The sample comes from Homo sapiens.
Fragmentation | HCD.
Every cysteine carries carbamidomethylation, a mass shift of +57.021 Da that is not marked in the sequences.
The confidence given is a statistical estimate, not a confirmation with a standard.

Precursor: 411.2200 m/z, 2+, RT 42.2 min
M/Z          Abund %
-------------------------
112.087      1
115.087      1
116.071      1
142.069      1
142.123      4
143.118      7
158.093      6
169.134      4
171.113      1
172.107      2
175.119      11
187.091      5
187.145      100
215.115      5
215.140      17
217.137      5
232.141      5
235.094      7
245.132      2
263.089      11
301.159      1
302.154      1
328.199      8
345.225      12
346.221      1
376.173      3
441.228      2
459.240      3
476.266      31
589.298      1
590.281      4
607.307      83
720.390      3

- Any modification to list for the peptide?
  None to report.

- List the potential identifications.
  {"TLMMLGR": "90%"}

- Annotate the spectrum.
    112.087 Imm-R-NH3
  143.118 int. LG-CO
  158.093 y1-NH3+
  171.113 int. LG
  175.119 y1+
  187.145 a2+
  215.115 y2-NH3+
  215.140 b2+
  217.137 int. LM-CO
  232.141 y2+
  235.094 int. MM-CO
  245.132 int. LM
  263.089 int. MM
  302.154 int. MLG
  328.199 y3-NH3+
  345.225 y3+
  376.173 int. LMM
  459.240 y4-NH3+
  476.266 y4+
  590.281 y5-NH3+
  607.307 y5+
  720.390 y6+

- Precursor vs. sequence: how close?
  m/z (calc) = 411.2222; error = -5.4 ppm.